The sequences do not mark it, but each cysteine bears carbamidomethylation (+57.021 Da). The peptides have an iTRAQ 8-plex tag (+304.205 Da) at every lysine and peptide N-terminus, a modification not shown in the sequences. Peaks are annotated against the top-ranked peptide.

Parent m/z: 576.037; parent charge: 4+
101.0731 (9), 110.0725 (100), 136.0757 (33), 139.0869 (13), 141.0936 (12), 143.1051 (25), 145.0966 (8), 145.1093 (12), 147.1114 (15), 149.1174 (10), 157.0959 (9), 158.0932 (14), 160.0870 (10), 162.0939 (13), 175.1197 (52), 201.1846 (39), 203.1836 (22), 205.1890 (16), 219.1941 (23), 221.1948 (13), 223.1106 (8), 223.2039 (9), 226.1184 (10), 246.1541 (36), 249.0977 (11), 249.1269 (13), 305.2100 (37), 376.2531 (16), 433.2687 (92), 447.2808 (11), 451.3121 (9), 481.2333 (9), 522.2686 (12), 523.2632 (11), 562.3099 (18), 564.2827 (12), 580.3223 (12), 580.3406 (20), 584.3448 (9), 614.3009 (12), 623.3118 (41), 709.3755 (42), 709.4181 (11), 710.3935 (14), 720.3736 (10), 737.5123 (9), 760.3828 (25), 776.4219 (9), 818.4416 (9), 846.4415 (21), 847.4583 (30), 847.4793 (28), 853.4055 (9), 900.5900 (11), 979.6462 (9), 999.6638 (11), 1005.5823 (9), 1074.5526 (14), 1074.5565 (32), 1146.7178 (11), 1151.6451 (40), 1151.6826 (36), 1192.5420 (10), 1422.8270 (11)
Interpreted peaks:
175.1197 y1
246.1541 y2
522.2686 y4
623.3118 y5
760.3828 y6
614.3009 y10^2+
433.2687 b1
580.3406 b2
709.3755 b3
846.4415 b4
1074.5526 b6
158.0932 y1-17
818.4416 a4
110.0725 imm. H
305.2100 whole tag
Leading candidate: QFEHLDPQNQHTFEAR [almost certain]
Modifications: only the fixed ones
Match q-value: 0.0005
Neutral mass: 2300.119 Da

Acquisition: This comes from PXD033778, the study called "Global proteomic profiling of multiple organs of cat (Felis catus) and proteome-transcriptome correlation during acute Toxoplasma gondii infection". Source organism: Felis catus. The sample: time: 7 days post-infection. The peptides come from proteins digested with trypsin. Instrument of acquisition: TripleTOF 5600.